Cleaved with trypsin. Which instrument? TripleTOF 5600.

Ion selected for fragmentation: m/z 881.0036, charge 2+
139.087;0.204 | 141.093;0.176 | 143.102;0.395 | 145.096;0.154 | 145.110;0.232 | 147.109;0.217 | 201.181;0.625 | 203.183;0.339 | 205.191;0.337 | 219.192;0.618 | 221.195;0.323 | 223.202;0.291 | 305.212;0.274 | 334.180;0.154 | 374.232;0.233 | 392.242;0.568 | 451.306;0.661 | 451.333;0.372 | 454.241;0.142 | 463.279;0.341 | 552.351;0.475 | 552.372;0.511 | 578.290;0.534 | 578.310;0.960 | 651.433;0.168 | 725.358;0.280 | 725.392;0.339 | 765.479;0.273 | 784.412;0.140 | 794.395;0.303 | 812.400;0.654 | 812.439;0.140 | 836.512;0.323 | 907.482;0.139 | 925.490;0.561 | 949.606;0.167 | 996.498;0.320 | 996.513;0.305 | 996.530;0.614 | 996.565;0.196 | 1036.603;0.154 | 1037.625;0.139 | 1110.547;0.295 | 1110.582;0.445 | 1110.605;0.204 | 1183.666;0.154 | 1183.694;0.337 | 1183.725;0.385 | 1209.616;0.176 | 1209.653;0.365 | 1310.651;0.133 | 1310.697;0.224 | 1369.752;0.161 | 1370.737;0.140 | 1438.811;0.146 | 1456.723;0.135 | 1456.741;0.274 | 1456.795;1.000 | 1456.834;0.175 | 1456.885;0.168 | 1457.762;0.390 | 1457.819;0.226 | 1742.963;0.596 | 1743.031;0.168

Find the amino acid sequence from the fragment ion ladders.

The 2+ precursor at m/z 881.0036 corresponds to a neutral mass of 1759.993 Da.

y ladder from the C-terminus, baseline water + proton = 19.018:
y2 552.372: +533.354 = a gap that fits K(+304.21) + T (order open)
y3 651.433: +99.061 = V
y4 765.479: +114.046 = N
y5 836.512: +71.033 = A
y6 949.606: +113.094 = L/I
y8 1183.694: +234.088 = a gap that fits A + Y, or F + S (order open)
y10 1369.752: +186.058 = a gap that fits A + D, or E + G (order open)
Beyond the last y ion, up to the whole peptide (MH+): 391.25 = S with the terminal +304.21

From a start of one proton (1.007), the b ions read from the N-terminal end:
b1 392.242: +391.235 = S with the terminal +304.21
b2 463.279: +71.037 = A
b3 578.310: +115.031 = D
b5 812.400: +234.090 = a gap that fits A + Y, or F + S (order open)
b6 925.490: +113.090 = L/I
b7 996.530: +71.040 = A
b8 1110.582: +114.052 = N
b9 1209.653: +99.071 = V
b10 1310.697: +101.044 = T
From the final b ion to the full peptide (MH+, water subtracted): 432.29 = K(+304.21)

From these steps alone: [iTRAQ8plex]-SAD<234.090>LANVTK[iTRAQ8plex]. L is written for L/I.

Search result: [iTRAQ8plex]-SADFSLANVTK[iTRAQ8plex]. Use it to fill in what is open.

FS accounts for the 234.090 gap (calc. 234.100).
The peptide's calculated mass is 1759.993 Da.

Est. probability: 99%
Peak identities:
- cleaved tag, 305.212
- b1, 392.242
- b2, 463.279
- y2, 552.372
- b3, 578.310
- y3, 651.433
- y4, 765.479
- a5, 784.412
- b5-H2O, 794.395
- b5, 812.400
- y5, 836.512
- b6-H2O, 907.482
- b6, 925.490
- y6, 949.606
- b7, 996.530
- b8, 1110.582
- y8, 1183.694
- b9, 1209.653
- b10, 1310.697
- y10, 1369.752